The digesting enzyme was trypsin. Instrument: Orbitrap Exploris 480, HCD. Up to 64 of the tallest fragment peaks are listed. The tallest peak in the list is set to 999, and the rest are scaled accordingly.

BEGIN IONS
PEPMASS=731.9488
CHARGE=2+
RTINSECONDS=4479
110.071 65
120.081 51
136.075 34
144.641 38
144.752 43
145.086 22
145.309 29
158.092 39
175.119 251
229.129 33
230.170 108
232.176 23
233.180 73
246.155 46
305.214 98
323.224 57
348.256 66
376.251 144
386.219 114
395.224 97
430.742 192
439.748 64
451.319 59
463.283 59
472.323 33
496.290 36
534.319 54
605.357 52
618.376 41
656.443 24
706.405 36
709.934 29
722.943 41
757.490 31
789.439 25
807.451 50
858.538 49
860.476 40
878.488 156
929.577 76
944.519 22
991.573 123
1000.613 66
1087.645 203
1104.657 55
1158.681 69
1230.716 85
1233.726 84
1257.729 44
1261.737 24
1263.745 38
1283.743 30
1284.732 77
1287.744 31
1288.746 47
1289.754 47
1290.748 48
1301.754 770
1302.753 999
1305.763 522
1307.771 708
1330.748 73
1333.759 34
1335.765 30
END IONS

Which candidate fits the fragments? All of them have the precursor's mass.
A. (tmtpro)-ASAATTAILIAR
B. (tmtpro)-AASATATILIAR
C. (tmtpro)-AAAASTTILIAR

A, peptide (tmtpro)-ASAATTAILIAR. The b and y ions that match come to 18 for A, 14 for B and 8 for C.

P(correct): 0.99
Peak identities:
175.119	y1 +R
246.155	y2 +A
472.323	y4 +LI
656.443	y6 +AI
757.490	y7 +T
858.538	y8 +T
929.577	y9 +A
1000.613	y10 +A
1087.645	y11 +S
376.251	b1 +(tmtpro)-A
463.283	b2 +S
534.319	b3 +A
605.357	b4 +A
706.405	b5 +T
807.451	b6 +T
878.488	b7 +A
991.573	b8 +I
1104.657	b9 +L
158.092	y1-NH3
229.129	y2-NH3
789.439	b6-H2O
860.476	b7-H2O
348.256	a1
722.943	precursor-H2O^2+
305.214	cleaved tag